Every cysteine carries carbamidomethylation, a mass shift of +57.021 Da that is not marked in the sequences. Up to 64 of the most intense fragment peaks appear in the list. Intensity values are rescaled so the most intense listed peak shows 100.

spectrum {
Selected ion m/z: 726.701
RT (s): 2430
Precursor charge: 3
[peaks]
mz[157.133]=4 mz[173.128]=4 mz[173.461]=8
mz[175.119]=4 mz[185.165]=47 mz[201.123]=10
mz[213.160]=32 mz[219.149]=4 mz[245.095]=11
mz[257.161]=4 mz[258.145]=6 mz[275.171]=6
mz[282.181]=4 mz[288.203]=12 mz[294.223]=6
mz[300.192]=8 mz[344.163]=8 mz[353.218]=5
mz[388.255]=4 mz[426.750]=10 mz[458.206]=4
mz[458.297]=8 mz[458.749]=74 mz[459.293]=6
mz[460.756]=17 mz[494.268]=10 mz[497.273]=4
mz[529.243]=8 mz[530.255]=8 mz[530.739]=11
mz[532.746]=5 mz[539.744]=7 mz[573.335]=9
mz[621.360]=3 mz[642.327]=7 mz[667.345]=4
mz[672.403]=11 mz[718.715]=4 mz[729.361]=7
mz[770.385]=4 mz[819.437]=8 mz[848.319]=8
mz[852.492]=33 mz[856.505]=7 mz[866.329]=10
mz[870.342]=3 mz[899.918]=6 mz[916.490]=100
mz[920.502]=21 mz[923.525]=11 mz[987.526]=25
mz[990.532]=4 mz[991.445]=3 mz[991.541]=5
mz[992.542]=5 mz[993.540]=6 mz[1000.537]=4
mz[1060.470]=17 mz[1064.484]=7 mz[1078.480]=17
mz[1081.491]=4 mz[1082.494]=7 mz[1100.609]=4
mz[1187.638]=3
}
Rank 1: IVSAGSCTTNSLAPM[Oxidation]VNALQK [very strong]
Modified residues: oxidation on M15; Monoisotopic mass: 2177.0820 Da
Peaks accounted for: 275.17 is y2+, 388.26 is y3+, 459.29 is y4+, 573.34 is y5+, 672.40 is y6+, 819.44 is y7+, 916.49 is y8+, 458.75 is y8++, 987.53 is y9+, 494.27 is y9++, 1100.61 is y10+, 1187.64 is y11+, 213.16 is b2+, 300.19 is b3+, 991.45 is b10+, 1078.48 is b11+, 257.16 is y2-H2O+, 258.15 is y2-NH3+, 852.49 is y8-CH4SO+, 426.75 is y8-CH4SO++, 923.53 is y9-CH4SO+, 282.18 is b3-H2O+, 353.22 is b4-H2O+, 497.27 is b6-H2O+, 1060.47 is b11-H2O+, 185.17 is a2+, 173.13 is internal SL-CO, 201.12 is internal SL, 245.10 is internal PM[Oxidation], 344.16 is internal PM[Oxidation]V, 458.21 is internal PM[Oxidation]VN, 529.24 is internal PM[Oxidation]VNA, 642.33 is internal PM[Oxidation]VNAL

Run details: Digestion of the proteins employed trypsin. Precursors were fragmented using HCD; instrument: Orbitrap Fusion.